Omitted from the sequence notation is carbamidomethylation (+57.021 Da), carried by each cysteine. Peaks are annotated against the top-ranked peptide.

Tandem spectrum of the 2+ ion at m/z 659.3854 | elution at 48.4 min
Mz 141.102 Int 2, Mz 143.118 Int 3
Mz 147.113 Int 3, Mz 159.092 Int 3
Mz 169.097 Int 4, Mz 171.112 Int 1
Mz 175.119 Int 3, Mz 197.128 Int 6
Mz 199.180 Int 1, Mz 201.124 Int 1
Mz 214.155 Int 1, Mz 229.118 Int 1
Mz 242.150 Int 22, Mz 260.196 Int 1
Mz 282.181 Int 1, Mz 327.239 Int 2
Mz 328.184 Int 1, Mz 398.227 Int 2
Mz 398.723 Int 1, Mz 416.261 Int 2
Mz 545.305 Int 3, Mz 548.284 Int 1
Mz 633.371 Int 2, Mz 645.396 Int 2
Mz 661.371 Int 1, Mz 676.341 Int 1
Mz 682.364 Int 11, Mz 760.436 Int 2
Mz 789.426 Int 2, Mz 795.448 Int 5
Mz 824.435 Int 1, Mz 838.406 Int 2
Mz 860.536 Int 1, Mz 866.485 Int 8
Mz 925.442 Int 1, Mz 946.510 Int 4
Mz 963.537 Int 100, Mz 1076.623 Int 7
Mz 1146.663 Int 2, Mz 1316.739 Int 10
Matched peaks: internal PA-CO = 141.102, internal PA = 169.097, y1 = 175.119, a3 = 214.155, b3 = 242.150, internal LPA = 282.181, y6++ = 398.227, y3 = 416.261, y4 = 545.305, internal PAIHE = 548.284, internal PAIHEQ = 676.341, y5 = 682.364, y6 = 795.448, y7 = 866.485, y8-NH3 = 946.510, y8 = 963.537, y9 = 1076.623
Proposed peptide: GALLPAIHEQLR
Conf.: confident, 99%
Alternative assignments: -
PTMs: none | Monoisotopic mass: 1316.7565 Da | Error: -0.2 ppm | Backbone bonds with an ion: 8 of 11 | Protein match: Laminin subunit alpha-5 (LAMA5, O15230) | Location: 2182-2193 | Taxon: Homo sapiens | Precursor neutral mass: 1316.756 Da | Specificity: one end was not made by the enzyme

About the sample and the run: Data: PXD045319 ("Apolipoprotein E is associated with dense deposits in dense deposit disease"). Sample species: Homo sapiens. Digestion protease: trypsin.